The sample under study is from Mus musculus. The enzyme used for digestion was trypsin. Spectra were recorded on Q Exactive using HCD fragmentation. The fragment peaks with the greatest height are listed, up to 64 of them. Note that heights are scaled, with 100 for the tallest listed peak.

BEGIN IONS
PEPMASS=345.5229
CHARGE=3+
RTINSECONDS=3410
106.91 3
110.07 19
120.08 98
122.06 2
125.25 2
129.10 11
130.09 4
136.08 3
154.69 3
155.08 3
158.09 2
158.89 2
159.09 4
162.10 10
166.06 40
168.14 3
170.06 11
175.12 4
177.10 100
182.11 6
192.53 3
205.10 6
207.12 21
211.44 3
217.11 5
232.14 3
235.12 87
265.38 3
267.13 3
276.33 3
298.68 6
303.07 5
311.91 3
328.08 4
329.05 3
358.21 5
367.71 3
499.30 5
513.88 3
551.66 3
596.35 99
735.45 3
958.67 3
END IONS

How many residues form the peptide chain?
The peptide has 10 residues.

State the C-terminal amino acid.
That is arginine (R).

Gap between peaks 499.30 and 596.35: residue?
The match is proline (P): gap 97.05, residue mass 97.05.

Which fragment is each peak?
a_2 at 177.10; y_6 at 596.35; imm F at 120.08; PH internal at 235.12; PH-28 internal at 207.12; imm H at 110.07; y_6^2 at 298.68; b_2 at 205.10; y_5 at 499.30; y_1 at 175.12; PG internal at 155.08; y_2 at 232.14; y_1-17 at 158.09

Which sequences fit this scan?
GFPHPGPLGR (confidence 95%)

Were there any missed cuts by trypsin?
No site was missed.